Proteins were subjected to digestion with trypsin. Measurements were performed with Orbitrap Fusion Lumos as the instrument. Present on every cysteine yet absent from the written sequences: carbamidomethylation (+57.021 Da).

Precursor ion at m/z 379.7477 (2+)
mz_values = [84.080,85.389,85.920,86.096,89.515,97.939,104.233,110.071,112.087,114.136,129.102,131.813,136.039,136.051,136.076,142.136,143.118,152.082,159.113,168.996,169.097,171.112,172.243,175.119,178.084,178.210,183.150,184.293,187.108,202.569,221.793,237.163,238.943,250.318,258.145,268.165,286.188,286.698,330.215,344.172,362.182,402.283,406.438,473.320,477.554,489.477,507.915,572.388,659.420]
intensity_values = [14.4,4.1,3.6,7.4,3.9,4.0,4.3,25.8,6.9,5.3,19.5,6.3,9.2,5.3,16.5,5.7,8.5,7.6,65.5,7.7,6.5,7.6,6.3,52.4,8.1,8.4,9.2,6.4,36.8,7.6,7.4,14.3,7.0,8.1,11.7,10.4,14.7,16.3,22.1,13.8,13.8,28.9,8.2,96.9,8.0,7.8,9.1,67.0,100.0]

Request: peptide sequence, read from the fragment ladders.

Precursor m/z = 379.7477, charge = 2+, neutral mass = 757.481 Da.

With water plus a proton (19.018) as the starting point, the y ladder from the C-terminus reads:
y1 175.119: +156.101 = R
y3 402.283: +227.164 = a gap that may be K + V (this step gives no order)
y4 473.320: +71.037 = A
y5 572.388: +99.068 = V
y6 659.420: +87.032 = S
Difference between MH+ and the last y ion: 99.07 = V

Reading, N- to C-terminus: VSVA<227.164>R (unresolved stretches are given as masses).

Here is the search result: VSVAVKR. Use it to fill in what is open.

227.164 Da is VK, whose residues add up to 227.163.
Its calculated mass is 757.481 Da, and the precursor gives 757.481.

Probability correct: 0.99
Assigned peaks: Imm-K-NH3 84.080, Imm-R-NH3 112.087, int(VA-CO) 143.118, a2 159.113, b2-H2O 169.097, int(VA) 171.112, y1 175.119, b2 187.108, y4^2 237.163, int(SVA) 258.145, b3-H2O 268.165, y2-NH3 286.188, y5^2 286.698, y6^2 330.215, y3 402.283, y4 473.320, y5 572.388, y6 659.420